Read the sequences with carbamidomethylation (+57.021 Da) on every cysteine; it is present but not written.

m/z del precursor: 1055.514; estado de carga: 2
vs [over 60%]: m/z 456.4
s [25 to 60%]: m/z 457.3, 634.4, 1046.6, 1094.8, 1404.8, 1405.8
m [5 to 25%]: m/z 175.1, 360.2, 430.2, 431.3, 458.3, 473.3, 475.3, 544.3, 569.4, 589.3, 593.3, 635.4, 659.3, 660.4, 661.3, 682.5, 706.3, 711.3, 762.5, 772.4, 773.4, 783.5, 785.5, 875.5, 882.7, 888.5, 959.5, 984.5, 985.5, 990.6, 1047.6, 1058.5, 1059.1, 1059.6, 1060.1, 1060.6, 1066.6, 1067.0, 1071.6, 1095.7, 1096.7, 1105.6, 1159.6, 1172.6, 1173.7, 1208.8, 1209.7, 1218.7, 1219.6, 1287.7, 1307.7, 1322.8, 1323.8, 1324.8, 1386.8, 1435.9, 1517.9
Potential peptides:
  YDENAIWLDDLKPAFGDK 0.90
Modifications: none | Elemental formula: C97H140N22O31 | Intensity explained: 31% | Bond coverage: 8 of 17 | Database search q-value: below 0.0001 | Species: Nitrosopumilus maritimus | Observed mass: 2109.013 Da | Residues whose order the peaks leave open: Y1-A5, P13-K18
Fragment annotation: 634.4 -> y6 | 762.5 -> y7 | 875.5 -> y8 | 990.6 -> y9 | 1105.6 -> y10 | 1218.7 -> y11 | 1404.8 -> y12 | 1517.9 -> y13 | 593.3 -> b5 | 706.3 -> b6 | 1386.8 -> y12-H2O | 1046.6 -> prec-H2O++ | 635.4 -> y6 iso1 | 1219.6 -> y11 iso1 | 1405.8 -> y12 iso1

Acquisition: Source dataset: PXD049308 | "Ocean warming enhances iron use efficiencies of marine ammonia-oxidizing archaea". The sample was prepared from Nitrosopumilus maritimus SCM1. Recorded for this sample: strain: SCM1; material: whole cells; medium: trace metal clean medium with 1 mM ammonia. Proteolytic enzyme: trypsin. Spectra were acquired on Orbitrap Fusion. Fragments were measured at unit resolution, so match them within 0.5 m/z.